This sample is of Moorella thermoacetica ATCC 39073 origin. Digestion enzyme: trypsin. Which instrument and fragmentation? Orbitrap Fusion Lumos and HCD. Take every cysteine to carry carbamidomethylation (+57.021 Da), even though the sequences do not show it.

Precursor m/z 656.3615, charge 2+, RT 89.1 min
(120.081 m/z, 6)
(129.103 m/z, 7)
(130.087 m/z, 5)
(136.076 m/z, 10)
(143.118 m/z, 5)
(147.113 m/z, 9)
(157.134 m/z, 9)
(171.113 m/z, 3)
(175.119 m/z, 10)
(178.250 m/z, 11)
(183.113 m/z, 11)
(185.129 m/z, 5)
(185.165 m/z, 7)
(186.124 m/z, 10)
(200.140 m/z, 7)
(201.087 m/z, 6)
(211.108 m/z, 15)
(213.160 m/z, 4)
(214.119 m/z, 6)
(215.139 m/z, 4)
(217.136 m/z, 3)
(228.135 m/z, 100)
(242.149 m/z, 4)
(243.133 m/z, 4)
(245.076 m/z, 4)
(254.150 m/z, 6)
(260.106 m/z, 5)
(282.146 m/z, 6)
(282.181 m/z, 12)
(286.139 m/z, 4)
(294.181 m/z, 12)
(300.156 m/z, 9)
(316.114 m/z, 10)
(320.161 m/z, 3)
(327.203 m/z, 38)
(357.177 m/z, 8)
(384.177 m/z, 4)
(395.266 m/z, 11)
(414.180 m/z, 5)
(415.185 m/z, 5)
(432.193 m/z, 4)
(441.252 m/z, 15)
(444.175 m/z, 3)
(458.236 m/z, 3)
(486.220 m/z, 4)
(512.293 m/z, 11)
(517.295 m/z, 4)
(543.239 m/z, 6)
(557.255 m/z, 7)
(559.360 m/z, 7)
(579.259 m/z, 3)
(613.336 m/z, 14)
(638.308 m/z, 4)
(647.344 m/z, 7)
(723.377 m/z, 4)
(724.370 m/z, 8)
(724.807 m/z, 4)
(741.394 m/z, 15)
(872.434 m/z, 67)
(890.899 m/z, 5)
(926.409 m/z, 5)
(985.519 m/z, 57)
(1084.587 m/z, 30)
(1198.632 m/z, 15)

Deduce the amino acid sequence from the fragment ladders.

The precursor sits at m/z 656.3615 with charge 2+, so the neutral mass is 1310.708 Da.

Starting from water plus a proton (19.018), the y series reads from the C-terminus:
y1 147.113: +128.095 = K
y2 294.181: +147.068 = F
y3 441.252: +147.071 = F
y5 613.336: +172.084 = tentatively A + T, order unknown
y6 741.394: +128.058 = Q
y7 872.434: +131.040 = M
y8 985.519: +113.085 = L/I
y9 1084.587: +99.068 = V
y10 1198.632: +114.045 = N
Step from the final y ion to the whole peptide (MH+): 113.08 = L/I

b series, read from the N-terminus, starting from a proton (1.007):
b2 228.135: +227.128 = tentatively A + R, or L/I + N, or Q + V, order unknown
b3 327.203: +99.068 = V

Reading, N- to C-terminus: LNVLMQ(172.084 Da)FFK (unresolved stretches are given as masses). Mass does not tell L from I, so L stands for either.

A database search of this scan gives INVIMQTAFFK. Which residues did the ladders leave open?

172.084: TA, 172.085 by calculation
Calculated mass 1310.706 Da; observed 1310.708 Da.

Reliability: almost certain, 99%
Annotated peaks: b2 at 228.135 | y7 at 872.434 | y8 at 985.519 | b3 at 327.203 | y9 at 1084.587 | y3 at 441.252 | b2-NH3 at 211.108 | y6 at 741.394 | y10 at 1198.632 | y5 at 613.336 | y2 at 294.181 | int NV-CO at 186.124 | y1 at 147.113 | y6-NH3 at 724.370 | int VI-CO at 185.165 | a2 at 200.140 | y1-H2O at 129.103 | int NV at 214.119 | Imm-F at 120.081 | int MQ at 260.106 | y1-NH3 at 130.087 | int MQTA at 432.193 | y6-H2O at 723.377 | int VI at 213.160 | int TAF at 320.161